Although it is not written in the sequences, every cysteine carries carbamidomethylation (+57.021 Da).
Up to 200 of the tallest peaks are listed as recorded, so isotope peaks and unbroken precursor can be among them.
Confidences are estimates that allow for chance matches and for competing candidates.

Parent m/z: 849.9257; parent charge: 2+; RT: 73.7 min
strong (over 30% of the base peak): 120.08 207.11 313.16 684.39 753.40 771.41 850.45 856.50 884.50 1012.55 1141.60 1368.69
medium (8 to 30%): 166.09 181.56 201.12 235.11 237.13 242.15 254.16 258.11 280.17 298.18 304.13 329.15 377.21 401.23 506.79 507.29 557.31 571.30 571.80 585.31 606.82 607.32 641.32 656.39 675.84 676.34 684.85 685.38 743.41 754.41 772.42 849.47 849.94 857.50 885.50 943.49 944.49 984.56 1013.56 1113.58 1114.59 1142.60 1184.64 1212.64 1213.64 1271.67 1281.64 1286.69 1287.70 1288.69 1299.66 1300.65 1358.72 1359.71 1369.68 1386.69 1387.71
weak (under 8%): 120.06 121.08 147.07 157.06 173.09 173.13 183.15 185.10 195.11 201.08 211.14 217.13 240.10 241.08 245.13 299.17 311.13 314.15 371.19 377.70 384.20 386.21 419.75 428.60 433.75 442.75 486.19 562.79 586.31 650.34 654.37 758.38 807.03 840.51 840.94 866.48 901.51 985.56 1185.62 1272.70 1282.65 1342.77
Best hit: PRFPSVSLQEASSFF (prob. 99%)
Calculated mass: 1697.8413 Da; Mass error: -2.6 ppm; Explained intensity: 70%; From protein: Proline-rich protein 4 (PRR4, Q16378); Protein's organism: Homo sapiens
Peak identities: 120.08 imm. F, 121.08 imm. F M+1, 166.09 y1, 173.13 SL-CO internal, 201.12 SL internal, 207.11 SF-CO internal, 217.13 FP-CO internal, 235.11 SF internal, 237.13 b2-NH3, 240.10 QE-H2O internal, 242.15 LQ internal, 245.13 FP internal, 254.16 b2, 258.11 QE internal, 313.16 y2, 377.21 b7-H2O 2+, 377.70 b7-NH3 2+, 384.20 b3-NH3, 386.21 b7 2+, 401.23 b3, 433.75 b8-H2O 2+, 442.75 b8 2+, 506.79 b9 2+, 507.29 b9 2+ M+1, 562.79 b10-NH3 2+, 571.30 b10 2+, 571.80 b10 2+ M+1, 585.31 b5, 606.82 b11 2+, 607.32 b11 2+ M+1, 641.32 b12-H2O 2+, 650.34 b12 2+, 656.39 a6, 684.39 b6, 684.85 b13-H2O 2+, 753.40 b7-H2O, 754.41 b7-H2O M+1, 758.38 b14-H2O 2+, 771.41 b7, 772.42 b7 M+1, 856.50 a8, 857.50 a8 M+1, 866.48 b8-H2O, 884.50 b8, 885.50 b8 M+1, 984.56 a9, 985.56 a9 M+1, 1012.55 b9, 1013.56 b9 M+1, 1141.60 b10, 1142.60 b10 M+1, 1184.64 a11, 1212.64 b11, 1213.64 b11 M+1, 1271.67 a12, 1281.64 b12-H2O, 1282.65 b12-H2O M+1, 1299.66 b12, 1368.69 b13-H2O, 1369.68 b13-H2O M+1, 1386.69 b13, 1387.71 b13 M+1

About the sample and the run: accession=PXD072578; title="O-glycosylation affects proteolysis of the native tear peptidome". The sample material stems from Homo sapiens. Recorded for this sample: material: tear fluid; extract: endogenous peptides (10 kDa filtrate). Protease treatment was omitted before the peptides were measured. Tandem mass spectra were obtained on Orbitrap Eclipse by means of HCD fragmentation.